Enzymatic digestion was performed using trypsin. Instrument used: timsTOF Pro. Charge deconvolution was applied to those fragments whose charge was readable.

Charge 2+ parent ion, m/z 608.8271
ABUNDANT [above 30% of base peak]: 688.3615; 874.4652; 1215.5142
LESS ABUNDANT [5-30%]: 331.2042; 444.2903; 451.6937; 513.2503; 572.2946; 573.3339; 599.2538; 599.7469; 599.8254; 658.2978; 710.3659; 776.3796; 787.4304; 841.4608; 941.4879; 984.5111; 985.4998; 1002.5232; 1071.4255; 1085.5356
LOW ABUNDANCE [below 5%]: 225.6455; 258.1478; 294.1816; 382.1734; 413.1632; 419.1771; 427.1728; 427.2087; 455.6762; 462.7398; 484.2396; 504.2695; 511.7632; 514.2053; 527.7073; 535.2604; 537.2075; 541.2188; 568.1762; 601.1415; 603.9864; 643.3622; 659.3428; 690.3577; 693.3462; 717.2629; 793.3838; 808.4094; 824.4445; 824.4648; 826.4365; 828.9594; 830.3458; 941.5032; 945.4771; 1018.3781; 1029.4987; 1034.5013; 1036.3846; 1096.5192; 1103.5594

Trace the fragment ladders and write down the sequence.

The 2+ precursor ion, m/z 608.8271, has neutral mass 1215.640 Da.

y-ion ladder, read starting at the C-terminus, from H2O plus a proton (19.018):
y? 331.2042: +312.1864 = maybe R + R
y? 444.2903: +113.0861 = L/I
y? 573.3339: +129.0436 = E
y? 688.3615: +115.0276 = D
y? 787.4304: +99.0689 = V
y? 874.4652: +87.0348 = S
y? 1002.5232: +128.0580 = Q
y? 1103.5594: +101.0362 = T
From the last y ion up to MH+: 113.09 = L/I

Sequence with mass gaps: LTQSVDEL[312.1864]. Read L as L or I.

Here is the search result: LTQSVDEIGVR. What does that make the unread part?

GVR accounts for the 312.1864 gap (calc. 312.191).
Whole peptide: calculated 1215.646 Da, measured 1215.640.

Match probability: 99%
Ions assigned:
331.2042  y3
444.2903  y4
573.3339  y5
599.8254  precursor-18^2+
688.3615  y6
787.4304  y7
874.4652  y8
984.5111  y9-18
985.4998  y9-17
1002.5232  y9
1103.5594  y10